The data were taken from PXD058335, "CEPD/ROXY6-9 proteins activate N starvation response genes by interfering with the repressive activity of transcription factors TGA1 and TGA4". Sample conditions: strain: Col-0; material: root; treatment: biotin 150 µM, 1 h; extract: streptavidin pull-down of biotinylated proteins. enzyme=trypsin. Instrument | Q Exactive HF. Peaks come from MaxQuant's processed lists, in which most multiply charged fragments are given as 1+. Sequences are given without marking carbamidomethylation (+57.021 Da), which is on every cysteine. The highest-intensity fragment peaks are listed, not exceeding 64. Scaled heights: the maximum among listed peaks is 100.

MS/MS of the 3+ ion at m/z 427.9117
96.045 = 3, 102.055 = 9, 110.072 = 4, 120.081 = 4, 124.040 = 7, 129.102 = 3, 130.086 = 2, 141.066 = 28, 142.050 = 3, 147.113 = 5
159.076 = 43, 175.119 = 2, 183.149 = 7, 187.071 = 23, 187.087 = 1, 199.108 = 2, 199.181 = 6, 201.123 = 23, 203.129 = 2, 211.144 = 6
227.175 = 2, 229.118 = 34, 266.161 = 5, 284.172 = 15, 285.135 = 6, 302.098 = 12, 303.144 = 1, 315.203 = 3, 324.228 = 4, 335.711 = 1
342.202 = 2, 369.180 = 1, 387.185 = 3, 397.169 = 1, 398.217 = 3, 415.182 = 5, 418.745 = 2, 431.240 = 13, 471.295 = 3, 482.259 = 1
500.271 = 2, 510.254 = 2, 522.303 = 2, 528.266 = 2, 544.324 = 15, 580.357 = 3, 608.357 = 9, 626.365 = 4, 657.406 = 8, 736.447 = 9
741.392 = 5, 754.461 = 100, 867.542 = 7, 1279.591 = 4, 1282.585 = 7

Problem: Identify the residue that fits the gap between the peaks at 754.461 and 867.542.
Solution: The spacing comes out at 113.081. That corresponds to leucine or isoleucine (L/I), residue mass 113.084.

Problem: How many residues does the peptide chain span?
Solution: 11 residues.

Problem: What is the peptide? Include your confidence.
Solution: GEDLIPLIFHK (high, 99%)

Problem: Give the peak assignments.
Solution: [(102.055, "imm(E)"), (110.072, "imm(H)"), (120.081, "imm(F)"), (129.102, "y1-H2O"), (130.086, "y1-NH3"), (147.113, "y1"), (159.076, "a2"), (183.149, "internal IP-CO"), (187.071, "b2"), (199.181, "internal LI-CO"), (201.123, "internal DL-CO"), (211.144, "internal IP"), (227.175, "internal LI"), (229.118, "internal DL"), (266.161, "y2-H2O"), (284.172, "y2"), (285.135, "internal FH"), (302.098, "b3"), (324.228, "internal LIP"), (342.202, "internal DLI"), (387.185, "a4"), (397.169, "b4-H2O"), (398.217, "internal IFH"), (415.182, "b4"), (431.240, "y3"), (471.295, "internal PLIF"), (500.271, "a5"), (510.254, "b5-H2O"), (528.266, "b5"), (544.324, "y4"), (608.357, "internal PLIFH"), (657.406, "y5"), (754.461, "y6"), (867.542, "y7")]